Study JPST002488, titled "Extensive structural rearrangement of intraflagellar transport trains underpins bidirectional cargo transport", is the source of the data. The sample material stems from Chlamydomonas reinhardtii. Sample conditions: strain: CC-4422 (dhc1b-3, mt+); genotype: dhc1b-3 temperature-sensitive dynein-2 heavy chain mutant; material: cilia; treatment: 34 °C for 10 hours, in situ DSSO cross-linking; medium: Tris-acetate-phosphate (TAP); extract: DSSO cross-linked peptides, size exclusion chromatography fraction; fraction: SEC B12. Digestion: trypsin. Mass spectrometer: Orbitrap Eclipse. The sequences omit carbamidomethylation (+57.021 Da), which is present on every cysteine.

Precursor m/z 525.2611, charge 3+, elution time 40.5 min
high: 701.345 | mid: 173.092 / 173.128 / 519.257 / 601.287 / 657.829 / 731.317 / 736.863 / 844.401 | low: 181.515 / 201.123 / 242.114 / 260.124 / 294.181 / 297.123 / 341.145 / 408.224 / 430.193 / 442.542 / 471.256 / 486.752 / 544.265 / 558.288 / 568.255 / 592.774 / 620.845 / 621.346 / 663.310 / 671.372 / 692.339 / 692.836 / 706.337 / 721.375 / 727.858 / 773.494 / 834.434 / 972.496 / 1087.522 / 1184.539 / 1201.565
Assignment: TASLNDKLYCNFK
Reliability: high
Calculated monoisotopic mass: 1572.7606 Da
Explained intensity: 91%
Backbone bonds with an ion: 11 of 12
Precursor neutral mass: 1572.761 Da
Residues the ladder does not order: F12-K13
Peak annotations: 173.092 b2 | 173.128 int SL-CO | 201.123 int SL | 242.114 b3-H2O | 260.124 b3 | 294.181 y2 | 408.224 y3 | 430.193 int SLND | 471.256 int LNDK | 486.752 y7++ | 519.257 parent-H2O+++ | 544.265 y8++ | 568.255 y4 | 592.774 y9-NH3++ | 601.287 y9++ | 657.829 y10++ | 692.339 y11-H2O++ | 692.836 y11-NH3++ | 701.345 y11++ | 727.858 y12-H2O++ | 731.317 y5 | 736.863 y12++ | 844.401 y6 | 972.496 y7 | 1087.522 y8 | 1184.539 y9-NH3 | 1201.565 y9